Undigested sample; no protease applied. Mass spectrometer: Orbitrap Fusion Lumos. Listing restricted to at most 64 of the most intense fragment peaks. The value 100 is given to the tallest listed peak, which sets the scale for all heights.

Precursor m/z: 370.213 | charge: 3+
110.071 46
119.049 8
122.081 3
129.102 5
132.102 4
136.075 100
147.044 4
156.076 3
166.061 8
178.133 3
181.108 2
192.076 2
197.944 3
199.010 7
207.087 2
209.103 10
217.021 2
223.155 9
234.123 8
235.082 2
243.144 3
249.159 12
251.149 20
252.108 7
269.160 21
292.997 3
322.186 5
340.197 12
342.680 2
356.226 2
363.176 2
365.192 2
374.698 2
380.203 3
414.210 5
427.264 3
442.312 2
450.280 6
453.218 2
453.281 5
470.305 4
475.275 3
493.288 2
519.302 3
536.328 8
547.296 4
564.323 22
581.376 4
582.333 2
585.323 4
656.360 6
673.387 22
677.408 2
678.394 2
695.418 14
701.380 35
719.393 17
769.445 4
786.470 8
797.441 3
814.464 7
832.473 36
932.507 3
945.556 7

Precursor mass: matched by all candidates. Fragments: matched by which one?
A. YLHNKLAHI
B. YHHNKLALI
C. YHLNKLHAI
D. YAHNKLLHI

A, namely YLHNKLAHI.

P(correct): 0.99
Peaks accounted for: 110.071 H immonium; 132.102 y1; 136.075 Y immonium; 181.108 int AH-CO; 209.103 int AH; 243.144 int NK; 249.159 a2; 251.149 y2-H2O; 252.108 int HN; 269.160 y2; 322.186 y3-H2O; 340.197 y3; 356.226 int NKL; 365.192 int LHN; 380.203 int HNK; 414.210 b3; 427.264 int NKLA; 450.280 int KLAH; 453.281 y4; 493.288 int LHNK; 581.376 y5; 656.360 b5; 678.394 y6-NH3; 695.418 y6; 769.445 b6; 832.473 y7; 945.556 y8